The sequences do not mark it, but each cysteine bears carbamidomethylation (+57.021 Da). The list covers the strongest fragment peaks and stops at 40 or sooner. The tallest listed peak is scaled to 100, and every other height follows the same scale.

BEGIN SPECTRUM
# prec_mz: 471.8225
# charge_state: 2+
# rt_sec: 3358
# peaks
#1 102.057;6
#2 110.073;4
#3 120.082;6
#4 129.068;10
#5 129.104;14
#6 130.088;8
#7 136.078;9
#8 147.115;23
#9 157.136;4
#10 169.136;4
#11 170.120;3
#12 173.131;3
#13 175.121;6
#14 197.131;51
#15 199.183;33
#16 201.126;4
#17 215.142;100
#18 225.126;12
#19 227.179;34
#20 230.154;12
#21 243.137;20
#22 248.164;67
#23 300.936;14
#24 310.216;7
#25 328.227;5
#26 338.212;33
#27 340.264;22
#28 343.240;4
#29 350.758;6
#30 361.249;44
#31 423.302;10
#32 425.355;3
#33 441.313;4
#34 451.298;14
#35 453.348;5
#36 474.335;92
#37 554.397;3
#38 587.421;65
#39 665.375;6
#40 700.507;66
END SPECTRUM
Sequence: EILLLITK
Reliability: highly likely
Elemental formula: C45H83N9O12
Theoretical neutral mass: 941.6161 Da
Explained intensity: 82%
Bonds covered: 6 of 7
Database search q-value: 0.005
Precursor neutral mass: 941.630 Da
Order not shown by the fragments: E1-I2
Ion assignments: a1 (102.057), y1-H2O (129.104), y1-NH3 (130.088), y1 (147.115), int IL-CO (199.183), a2 (215.142), b2-H2O (225.126), int IL (227.179), y2-H2O (230.154), b2 (243.137), y2 (248.164), a3 (328.227), b3-H2O (338.212), int ILL (340.264), y3-H2O (343.240), y6++ (350.758), y3 (361.249), int LLIT (441.313), b4-H2O (451.298), int ILLL (453.348), y4 (474.335), y5 (587.421), y6 (700.507)

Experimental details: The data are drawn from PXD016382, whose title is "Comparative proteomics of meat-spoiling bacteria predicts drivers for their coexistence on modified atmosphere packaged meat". The sample: material: bacterial cells; medium: meat simulation medium; time: exponential growth phase. Digest: trypsin. The instrument was Q Exactive HF-X, and the fragmentation method was HCD.